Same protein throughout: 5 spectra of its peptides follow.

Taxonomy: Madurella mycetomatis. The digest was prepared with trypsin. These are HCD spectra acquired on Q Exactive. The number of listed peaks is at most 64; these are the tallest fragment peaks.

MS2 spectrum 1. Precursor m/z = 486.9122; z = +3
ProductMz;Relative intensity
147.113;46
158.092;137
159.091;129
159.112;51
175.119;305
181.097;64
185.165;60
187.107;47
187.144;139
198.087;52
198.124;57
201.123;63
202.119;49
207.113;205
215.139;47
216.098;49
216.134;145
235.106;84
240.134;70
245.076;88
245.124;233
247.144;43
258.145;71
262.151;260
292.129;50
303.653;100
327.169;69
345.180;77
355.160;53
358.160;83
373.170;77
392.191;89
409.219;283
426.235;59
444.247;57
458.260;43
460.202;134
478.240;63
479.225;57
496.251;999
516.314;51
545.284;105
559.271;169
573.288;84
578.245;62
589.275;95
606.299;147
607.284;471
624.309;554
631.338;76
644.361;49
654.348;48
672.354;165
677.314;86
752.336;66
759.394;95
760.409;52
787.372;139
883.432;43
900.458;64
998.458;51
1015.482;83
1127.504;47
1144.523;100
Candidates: {"VSKEDLYQSFSR": "very strong, 99%"}
Labelled peaks: {"158.09": "y1-NH3", "159.11": "a2", "175.12": "y1", "187.11": "b2", "198.09": "internal QS-H2O", "198.12": "internal SK-H2O", "207.11": "internal SF-CO", "216.10": "internal QS", "216.13": "internal SK", "235.11": "internal SF", "240.13": "internal KE-H2O", "245.08": "internal ED", "245.12": "y2-NH3", "258.15": "internal KE", "262.15": "y2", "292.13": "internal YQ", "303.65": "y5-H2O^2", "355.16": "internal KED-H2O", "358.16": "internal EDL", "373.17": "internal KED", "392.19": "y3-NH3", "409.22": "y3", "426.24": "b4-H2O", "444.25": "b4", "460.20": "internal SKED", "478.24": "y4-H2O", "479.23": "y4-NH3", "496.25": "y4", "559.27": "b5", "606.30": "y5-H2O", "607.28": "y5-NH3", "624.31": "y5", "644.36": "a6", "654.35": "b6-H2O", "672.35": "b6", "787.37": "y6", "883.43": "y7-NH3", "900.46": "y7", "998.46": "y8-NH3", "1015.48": "y8", "1127.50": "y9-NH3", "1144.52": "y9"}

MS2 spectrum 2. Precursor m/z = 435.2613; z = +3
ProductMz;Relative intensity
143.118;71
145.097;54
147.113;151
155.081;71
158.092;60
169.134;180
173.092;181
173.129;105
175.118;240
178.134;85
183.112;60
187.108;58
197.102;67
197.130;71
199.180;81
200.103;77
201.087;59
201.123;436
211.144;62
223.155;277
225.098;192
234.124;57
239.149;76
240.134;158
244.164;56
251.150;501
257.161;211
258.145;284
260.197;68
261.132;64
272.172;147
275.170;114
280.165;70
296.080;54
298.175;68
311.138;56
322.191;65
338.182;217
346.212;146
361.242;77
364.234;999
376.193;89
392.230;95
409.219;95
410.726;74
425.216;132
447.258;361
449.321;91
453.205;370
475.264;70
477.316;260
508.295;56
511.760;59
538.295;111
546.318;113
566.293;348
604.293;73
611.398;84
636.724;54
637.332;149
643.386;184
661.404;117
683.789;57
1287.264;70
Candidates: {"ILHLPSPVTAQK": "strong, 90%", "IHLLPSPVTAQK": "very weak, 5%"}
Two adjacent residues could be the other way round.
Labelled peaks (first sequence): {"147.11": "y1", "199.18": "a2", "257.16": "y2-H2O", "258.15": "y2-NH3", "275.17": "y2", "280.17": "internal LPS-H2O", "298.18": "internal LPS", "322.19": "y6^2", "346.21": "y3", "364.23": "b3", "447.26": "y4", "449.32": "a4", "477.32": "b4", "546.32": "y5", "643.39": "y6", "661.40": "b6"}

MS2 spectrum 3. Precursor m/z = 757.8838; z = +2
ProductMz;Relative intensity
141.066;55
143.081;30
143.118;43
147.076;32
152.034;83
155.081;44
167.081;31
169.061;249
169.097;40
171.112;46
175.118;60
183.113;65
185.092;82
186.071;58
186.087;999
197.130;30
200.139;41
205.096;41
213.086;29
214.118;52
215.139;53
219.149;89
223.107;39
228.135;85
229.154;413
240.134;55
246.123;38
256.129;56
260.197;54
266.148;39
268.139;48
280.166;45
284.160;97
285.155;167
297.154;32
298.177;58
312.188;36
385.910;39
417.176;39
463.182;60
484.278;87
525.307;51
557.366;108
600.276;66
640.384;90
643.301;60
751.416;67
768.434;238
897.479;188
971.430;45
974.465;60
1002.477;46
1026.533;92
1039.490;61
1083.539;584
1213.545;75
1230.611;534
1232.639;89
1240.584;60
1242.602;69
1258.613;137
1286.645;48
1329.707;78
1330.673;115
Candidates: {"GQVFGEEQRPGTPL": "very strong, 99%"}
Labelled peaks: {"155.08": "internal PG", "169.06": "b2-NH3", "186.09": "b2", "200.14": "internal QV-CO", "205.10": "internal FG", "228.14": "internal QV", "229.15": "y2", "256.13": "internal PGT", "285.16": "b3", "312.19": "y3-H2O", "463.18": "internal FGEE", "484.28": "y5", "600.28": "b6-H2O", "640.38": "y6", "751.42": "y7-NH3", "768.43": "y7", "897.48": "y8", "1026.53": "y9", "1083.54": "y10", "1230.61": "y11"}

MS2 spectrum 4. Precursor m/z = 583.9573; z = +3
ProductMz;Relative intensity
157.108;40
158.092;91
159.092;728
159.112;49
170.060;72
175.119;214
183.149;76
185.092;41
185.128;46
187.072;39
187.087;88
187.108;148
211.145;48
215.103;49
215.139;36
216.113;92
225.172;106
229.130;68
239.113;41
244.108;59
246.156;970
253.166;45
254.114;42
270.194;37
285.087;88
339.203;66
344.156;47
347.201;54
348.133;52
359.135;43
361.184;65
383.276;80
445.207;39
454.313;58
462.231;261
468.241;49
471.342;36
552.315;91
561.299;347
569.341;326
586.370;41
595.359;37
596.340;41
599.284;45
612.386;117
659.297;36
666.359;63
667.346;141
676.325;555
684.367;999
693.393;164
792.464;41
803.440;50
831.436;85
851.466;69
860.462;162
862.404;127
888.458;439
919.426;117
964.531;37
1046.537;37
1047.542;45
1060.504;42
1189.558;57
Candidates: {"RILADDFGWDVTDAR": "very strong, 99%"}
Labelled peaks: {"157.11": "y1-H2O", "158.09": "y1-NH3", "159.09": "W immonium", "175.12": "y1", "185.13": "internal LA", "187.07": "internal AD", "187.11": "internal DV-CO", "215.10": "internal DV", "216.11": "internal GW-CO", "229.13": "y2-NH3", "244.11": "internal GW", "246.16": "y2", "253.17": "b2-NH3", "270.19": "b2", "344.16": "y3-NH3", "359.14": "internal GWD", "361.18": "y3", "383.28": "b3", "445.21": "y4-NH3", "454.31": "b4", "462.23": "y4", "552.32": "b5-NH3", "561.30": "y5", "569.34": "b5", "659.30": "y6-NH3", "666.36": "b6-H2O", "667.35": "b6-NH3", "676.33": "y6", "684.37": "b6", "803.44": "a7", "831.44": "b7", "860.46": "a8", "862.40": "y7", "888.46": "b8", "919.43": "y8", "1189.56": "b10"}

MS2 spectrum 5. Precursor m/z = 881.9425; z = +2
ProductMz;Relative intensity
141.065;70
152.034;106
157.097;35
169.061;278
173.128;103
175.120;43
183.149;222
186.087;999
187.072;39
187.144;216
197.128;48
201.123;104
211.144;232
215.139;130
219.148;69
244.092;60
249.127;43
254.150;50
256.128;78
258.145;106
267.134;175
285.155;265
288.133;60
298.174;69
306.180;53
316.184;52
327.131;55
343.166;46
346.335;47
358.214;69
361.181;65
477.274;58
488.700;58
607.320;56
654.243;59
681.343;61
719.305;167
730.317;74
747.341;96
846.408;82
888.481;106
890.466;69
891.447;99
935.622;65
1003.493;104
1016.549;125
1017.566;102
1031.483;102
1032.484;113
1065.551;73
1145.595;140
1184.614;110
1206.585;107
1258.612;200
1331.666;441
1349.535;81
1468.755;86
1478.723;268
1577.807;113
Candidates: {"GQVFGEEQRPGTPLFT": "very strong, 99%"}
Labelled peaks: {"169.06": "b2-NH3", "183.15": "internal PL-CO", "186.09": "b2", "187.07": "internal GE", "211.14": "internal PL", "249.13": "y2-H2O", "256.13": "internal PGT", "267.13": "y2", "285.16": "b3", "358.21": "internal PLF", "477.27": "y4", "730.32": "b7-NH3", "747.34": "b7", "888.48": "y8", "1003.49": "a9", "1016.55": "y9", "1031.48": "b9", "1032.48": "b9+i", "1145.60": "y10", "1331.67": "y12", "1478.72": "y13", "1577.81": "y14"}

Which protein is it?
Elongation factor 2 (MMYC01_204380, A0A175W8E2).

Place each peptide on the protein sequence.
VSKEDLYQSFSR (171-182), ILHLPSPVTAQK (340-351), RILADDFGWDVTDAR (618-632), GQVFGEEQRPGTPL (753-766), GQVFGEEQRPGTPLFT (753-768).

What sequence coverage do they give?
In residues: 55 of 846, or 7%.